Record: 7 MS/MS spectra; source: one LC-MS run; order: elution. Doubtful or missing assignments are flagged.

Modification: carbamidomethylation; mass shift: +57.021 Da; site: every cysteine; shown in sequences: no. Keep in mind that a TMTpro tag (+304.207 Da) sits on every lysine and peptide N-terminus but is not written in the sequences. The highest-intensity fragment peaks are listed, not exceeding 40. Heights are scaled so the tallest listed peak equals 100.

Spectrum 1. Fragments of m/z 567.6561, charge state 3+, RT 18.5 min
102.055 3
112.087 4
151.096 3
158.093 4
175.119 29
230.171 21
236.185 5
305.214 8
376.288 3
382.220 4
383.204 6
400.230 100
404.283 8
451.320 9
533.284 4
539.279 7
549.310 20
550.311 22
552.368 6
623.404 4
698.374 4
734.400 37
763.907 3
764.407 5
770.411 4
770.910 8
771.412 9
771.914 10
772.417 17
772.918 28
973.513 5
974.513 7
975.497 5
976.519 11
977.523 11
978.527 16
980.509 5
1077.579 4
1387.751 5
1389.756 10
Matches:
1. RQETEEATK via the M+1 peak [55%]
Explained peaks: {"451.320": "y1+", "305.214": "intact tag", "539.279": "b6++", "552.368": "y2+", "623.404": "y3+", "112.087": "imm R-NH3", "102.055": "imm E"}

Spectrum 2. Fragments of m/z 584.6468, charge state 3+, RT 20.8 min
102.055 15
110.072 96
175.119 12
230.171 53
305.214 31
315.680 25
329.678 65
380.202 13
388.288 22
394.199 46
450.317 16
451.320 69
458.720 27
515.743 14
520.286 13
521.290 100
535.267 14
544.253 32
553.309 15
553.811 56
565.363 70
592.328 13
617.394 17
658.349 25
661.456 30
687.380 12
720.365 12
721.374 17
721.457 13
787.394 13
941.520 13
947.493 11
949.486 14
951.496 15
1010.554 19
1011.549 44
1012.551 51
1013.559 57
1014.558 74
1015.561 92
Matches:
1. TDHEENGVNK via the M+1 peak [99%]
Residues whose order the peaks leave open: T1-D2
Explained peaks: {"521.290": "b2+", "110.072": "imm H", "565.363": "y2+", "451.320": "y1+", "329.678": "b3++", "394.199": "b4++", "544.253": "b7++", "305.214": "intact tag", "458.720": "b5++", "658.349": "b3+", "102.055": "imm E", "515.743": "b6++", "787.394": "b4+", "721.457": "y4+"}

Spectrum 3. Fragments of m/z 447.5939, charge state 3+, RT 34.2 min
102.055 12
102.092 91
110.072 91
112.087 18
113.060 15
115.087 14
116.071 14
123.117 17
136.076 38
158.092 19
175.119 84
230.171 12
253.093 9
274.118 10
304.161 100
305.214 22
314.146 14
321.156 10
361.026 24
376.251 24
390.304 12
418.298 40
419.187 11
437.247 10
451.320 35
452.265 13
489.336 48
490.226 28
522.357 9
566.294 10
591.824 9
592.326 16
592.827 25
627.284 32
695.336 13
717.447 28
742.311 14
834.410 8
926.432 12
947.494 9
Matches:
1. ALREEVYR via the M+1 peak [99%]
Residues whose order the peaks leave open: V6-Y7
Explained peaks: {"175.119": "y1+", "489.336": "b2+", "136.076": "imm Y", "376.251": "b1+", "305.214": "intact tag", "158.092": "y1-NH3+", "112.087": "imm R-NH3", "452.265": "b5++", "695.336": "y5+", "102.055": "imm E", "437.247": "y3+", "321.156": "y2-NH3+", "566.294": "y4+", "947.494": "y7-NH3+", "834.410": "y6-NH3+"}

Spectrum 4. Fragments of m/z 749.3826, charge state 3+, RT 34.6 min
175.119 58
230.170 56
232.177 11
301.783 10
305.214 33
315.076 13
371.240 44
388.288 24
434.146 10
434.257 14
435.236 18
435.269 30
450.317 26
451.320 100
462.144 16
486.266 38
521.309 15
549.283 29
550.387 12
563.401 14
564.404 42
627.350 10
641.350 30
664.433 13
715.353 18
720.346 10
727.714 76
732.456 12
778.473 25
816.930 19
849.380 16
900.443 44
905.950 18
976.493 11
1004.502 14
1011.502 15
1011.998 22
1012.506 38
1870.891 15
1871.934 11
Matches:
1. EDGNEKPTTDDLM[Oxidation]R via the M+1 peak [99%]
Residues whose order the peaks leave open: G3-N4, E5-K6, P7-D11, L12-M13
Explained peaks: {"727.714": "precursor-CH4SO+++", "175.119": "y1+", "371.240": "y3-CH4SO+", "900.443": "y8-CH4SO+", "486.266": "y4-CH4SO+", "305.214": "intact tag", "641.350": "b6++", "549.283": "b2+", "435.236": "y3+", "905.950": "b11++", "434.257": "b1+", "720.346": "b4+"}

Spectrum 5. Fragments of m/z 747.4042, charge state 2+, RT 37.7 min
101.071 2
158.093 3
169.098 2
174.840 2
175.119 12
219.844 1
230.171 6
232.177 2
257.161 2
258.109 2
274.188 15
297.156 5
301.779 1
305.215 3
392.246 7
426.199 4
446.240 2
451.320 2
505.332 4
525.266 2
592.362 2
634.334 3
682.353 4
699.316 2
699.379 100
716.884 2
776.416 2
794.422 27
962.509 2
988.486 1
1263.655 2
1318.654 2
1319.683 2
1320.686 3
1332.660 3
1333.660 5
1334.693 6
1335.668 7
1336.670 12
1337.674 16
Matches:
1. SLSSDPAQEVR via the M+1 peak [99%]
Residues whose order the peaks leave open: S4-D5, P6-A7, Q8-E9
Explained peaks: {"699.379": "y6+", "794.422": "b5+", "274.188": "y2+", "175.119": "y1+", "392.246": "b1+", "297.156": "internal-PAQ", "426.199": "internal-PAQE", "682.353": "y6-NH3+", "505.332": "b2+", "305.215": "intact tag", "158.093": "y1-NH3+", "592.362": "b3+", "962.509": "b7+", "525.266": "internal-PAQEV", "101.071": "imm Q", "776.416": "b5-H2O+", "257.161": "y2-NH3+", "169.098": "internal-PA", "258.109": "internal-QE"}

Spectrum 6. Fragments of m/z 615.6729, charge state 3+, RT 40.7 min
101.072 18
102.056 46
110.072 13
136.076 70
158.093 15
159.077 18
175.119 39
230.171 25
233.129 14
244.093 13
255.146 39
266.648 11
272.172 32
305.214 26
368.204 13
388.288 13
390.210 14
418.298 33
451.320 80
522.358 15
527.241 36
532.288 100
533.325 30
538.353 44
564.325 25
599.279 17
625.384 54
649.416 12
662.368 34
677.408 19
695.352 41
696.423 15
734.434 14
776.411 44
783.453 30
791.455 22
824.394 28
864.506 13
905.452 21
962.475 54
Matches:
1. IDENEGVSASSK via the M+1 peak [99%]
Residues whose order the peaks leave open: none
Explained peaks: {"451.320": "y1+", "625.384": "y3+", "962.475": "b6+", "102.056": "imm E", "538.353": "y2+", "776.411": "b4+", "662.368": "b3+", "418.298": "b1+", "533.325": "b2+", "783.453": "y5+", "305.214": "intact tag", "905.452": "b5+", "696.423": "y4+", "864.506": "y6-H2O+"}

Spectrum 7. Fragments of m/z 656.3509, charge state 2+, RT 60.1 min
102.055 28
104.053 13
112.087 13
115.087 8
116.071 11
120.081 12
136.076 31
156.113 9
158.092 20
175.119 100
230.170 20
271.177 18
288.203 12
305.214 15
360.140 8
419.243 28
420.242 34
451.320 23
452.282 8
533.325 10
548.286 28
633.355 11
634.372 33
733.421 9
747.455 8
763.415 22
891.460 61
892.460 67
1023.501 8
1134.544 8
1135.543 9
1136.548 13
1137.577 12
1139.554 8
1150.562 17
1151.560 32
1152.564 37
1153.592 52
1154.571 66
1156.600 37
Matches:
1. DLTEEMLR via the M+1 peak [99%]
Residues whose order the peaks leave open: none
Explained peaks: {"175.119": "y1+", "892.460": "b5+", "891.460": "y7+", "420.242": "b1+", "634.372": "b3+", "419.243": "y3+", "548.286": "y4+", "102.055": "imm E", "763.415": "b4+", "158.092": "y1-NH3+", "271.177": "y2-NH3+", "305.214": "intact tag", "104.053": "imm M", "112.087": "imm R-NH3", "288.203": "y2+", "533.325": "b2+", "360.140": "internal-TEE", "1023.501": "b6+"}

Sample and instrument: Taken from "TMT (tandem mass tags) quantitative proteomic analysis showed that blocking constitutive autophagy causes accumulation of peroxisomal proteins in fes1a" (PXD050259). The sample was taken from Arabidopsis thaliana. Sample details: material: seedlings; medium: MS solid medium. Proteins were digested with trypsin. Run on Q Exactive HF, fragmented with HCD.